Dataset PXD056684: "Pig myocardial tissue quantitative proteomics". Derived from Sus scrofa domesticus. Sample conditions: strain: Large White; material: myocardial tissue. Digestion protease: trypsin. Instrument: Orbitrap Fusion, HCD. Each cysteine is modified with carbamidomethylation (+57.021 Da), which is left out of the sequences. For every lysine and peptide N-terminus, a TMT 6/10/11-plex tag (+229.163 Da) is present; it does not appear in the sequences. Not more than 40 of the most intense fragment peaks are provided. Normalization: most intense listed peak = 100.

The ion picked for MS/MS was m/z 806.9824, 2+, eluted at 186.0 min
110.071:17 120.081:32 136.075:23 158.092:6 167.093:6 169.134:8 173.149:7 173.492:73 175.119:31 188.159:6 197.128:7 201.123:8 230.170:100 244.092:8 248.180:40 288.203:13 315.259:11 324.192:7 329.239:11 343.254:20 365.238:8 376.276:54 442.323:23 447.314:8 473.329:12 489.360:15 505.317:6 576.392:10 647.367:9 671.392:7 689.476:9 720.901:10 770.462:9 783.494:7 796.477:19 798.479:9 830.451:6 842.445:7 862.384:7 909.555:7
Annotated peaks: 230.170 is intact tag, 175.119 is y1, 442.323 is b2, 343.254 is b1, 315.259 is a1, 798.479 is p-NH3(2+), 783.494 is b5, 158.092 is y1-NH3
Possible identities:
* LVQNVIQTVVDR (good, 90%)
Share of listed intensity explained: 31%
Bond coverage: 4 of 11
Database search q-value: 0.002
Precursor neutral mass: 1611.950 Da
Order not fixed by the main ion series: Q3-V5, I6-D11